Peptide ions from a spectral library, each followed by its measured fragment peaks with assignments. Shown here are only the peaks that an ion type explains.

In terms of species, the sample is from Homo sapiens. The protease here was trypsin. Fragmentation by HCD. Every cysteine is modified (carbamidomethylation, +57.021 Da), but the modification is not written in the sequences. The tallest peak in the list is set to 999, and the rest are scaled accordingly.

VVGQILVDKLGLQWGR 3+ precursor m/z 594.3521
101.071	68	imm(Q)
171.149	999	a2+
175.118	45	y1+
186.087	387	int(GQ)
199.144	328	b2+
199.180	59	int(IL-CO)
227.175	82	int(IL)
232.141	57	y2+
244.129	74	int(DK)
256.164	30	b3+
285.155	105	int(VGQ)
299.171	263	int(GQI)
384.222	47	b4+
398.237	50	int(VGQI)
412.255	94	int(GQIL)
418.219	94	y3+
456.279	35	int(LVDK)
479.284	66	y8++
536.795	84	y9++
546.270	86	y4+
586.332	115	y10++
642.873	198	y11++
659.363	55	y5+
699.417	158	y12++
716.383	392	y6+
754.437	32	y13-H2O++
754.927	34	y13-NH3++
763.449	28	y13++
783.440	56	y14-NH3++
791.955	453	y14++
829.467	268	y7+
841.493	91	y15++
957.566	119	y8+
1072.590	275	y9+
1171.660	206	y10+
1284.741	107	y11+
Probability correct: 0.99

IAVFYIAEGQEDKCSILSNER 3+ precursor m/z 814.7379
120.081	249	imm(F)
136.076	219	imm(Y)
157.134	391	a2+
171.113	49	int(AV)
173.129	44	int(SI-CO)
175.119	153	y1+
185.129	999	b2+
186.088	43	int(GQ)
201.124	57	int(SI)
219.150	153	int(VF-CO)
227.176	106	int(IL)
247.144	150	int(VF)
249.160	86	int(YI-CO)
277.155	67	int(YI)
283.144	112	int(FY-CO)
284.197	370	b3+
311.139	172	int(FY)
318.182	102	int(AVF)
348.192	58	int(YIA)
403.271	61	a4+
410.208	120	int(VFY)
418.205	55	y3+
424.224	103	int(FYI)
431.267	64	b4+
481.245	86	int(AVFY)
495.261	110	int(FYIA)
505.238	248	y4+
594.330	81	b5+
618.322	303	y5+
731.405	68	y6+
768.360	288	y13++
818.438	137	y7+
823.877	67	y14-H2O++
832.882	228	y14++
859.893	55	y15-NH3++
868.401	678	y15++
916.437	58	y16-NH3++
924.943	523	y16++
978.469	182	y8+
997.966	53	y17-NH3++
1006.475	579	y17++
1080.009	539	y18++
1106.566	123	y9+
1129.545	221	y19++
1165.064	117	y20++
1350.636	81	y11+
1535.718	108	y13+
1664.759	52	y14+
1735.791	66	y15+
Probability correct: 0.99

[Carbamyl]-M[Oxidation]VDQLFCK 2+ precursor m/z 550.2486
84.045	109	imm(Q-NH3)
84.081	297	imm(K-NH3)
86.097	589	imm(L/I)
101.071	117	imm(Q)
104.053	241	imm(M)
120.081	999	imm(F)
129.102	321	y1-H2O+
130.086	271	y1-NH3+
133.043	154	imm(C(cam))
147.113	557	y1+
163.054	178	a1+
191.048	950	b1+
226.119	64	b2-CH4SO+
244.094	71	int(DQ)
289.133	98	y2-H2O+
290.115	169	b2+
307.143	898	y2+
308.106	124	int(FC)
343.162	99	int(VDQ)
357.179	124	int(DQL)
405.144	155	b3+
454.211	720	y3+
456.246	62	int(VDQL)
516.175	250	b4-NH3+
567.298	361	y4+
646.285	68	b5+
678.330	360	y5-NH3+
695.356	277	y5+
810.382	385	y6+
909.448	299	y7+
Probability correct: 0.99

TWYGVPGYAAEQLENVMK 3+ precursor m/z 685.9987
147.113	280	y1+
155.081	210	int(PG)
159.092	213	imm(W)
201.087	218	int(AE)
221.093	161	int(YG)
254.113	224	int(AAE-H2O)
260.139	975	a2+
272.125	289	int(AAE)
278.153	537	y2+
288.134	999	b2+
318.144	432	int(PGY)
343.162	133	int(ENV)
377.221	149	y3+
389.181	426	int(PGYA)
422.225	120	y7-H2O++
460.221	239	int(PGYAA)
474.238	107	y4-NH3+
490.214	135	b4-H2O+
491.266	512	y4+
508.219	300	b4+
579.294	310	a5+
602.296	144	y5-H2O+
607.287	516	b5+
620.307	834	y5+
725.354	613	y13++
733.392	921	y6+
743.355	108	b7-H2O+
761.361	474	b7+
844.426	394	y7-NH3+
861.449	658	y7+
924.429	347	b8+
972.482	195	y8-H2O+
990.494	759	y8+
995.453	203	b9+
1061.532	682	y9+
1132.569	411	y10+
1352.655	140	y12+
1449.705	180	y13+
Probability correct: 0.99

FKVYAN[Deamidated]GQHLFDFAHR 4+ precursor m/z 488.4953
136.075	999	imm(Y)
156.592	102	y2++
175.118	348	y1+
192.111	73	y3++
207.112	208	int(YA-CO)
235.107	90	int(YA)
235.144	507	int(VY-CO)
251.151	47	int(HL)
263.138	170	int(VY)
265.645	153	y4++
276.170	278	b2+
312.177	357	y2+
323.146	31	int(GQH)
357.226	38	b3-H2O+
375.240	180	b3+
383.213	390	y3+
396.691	32	y6++
409.874	38	y10+++
438.172	42	int(N[Deamidated]GQH)
448.217	33	y11+++
451.726	38	y15++++
513.245	37	y8-NH3++
521.763	199	y8++
530.283	314	y4+
538.305	31	b4+
576.784	30	y9-H2O++
614.305	263	y10++
645.305	194	y5+
662.813	45	y11-H2O++
663.308	162	y11-NH3++
671.816	540	y11++
698.323	193	y12-H2O++
707.336	748	y12++
763.367	32	b7-H2O+
779.864	43	y13-H2O++
780.352	30	y13-NH3++
788.864	228	y13++
789.369	263	y13++ iso1
792.375	483	y6+
905.460	294	y7+
1042.520	122	y8+
Probability correct: 0.98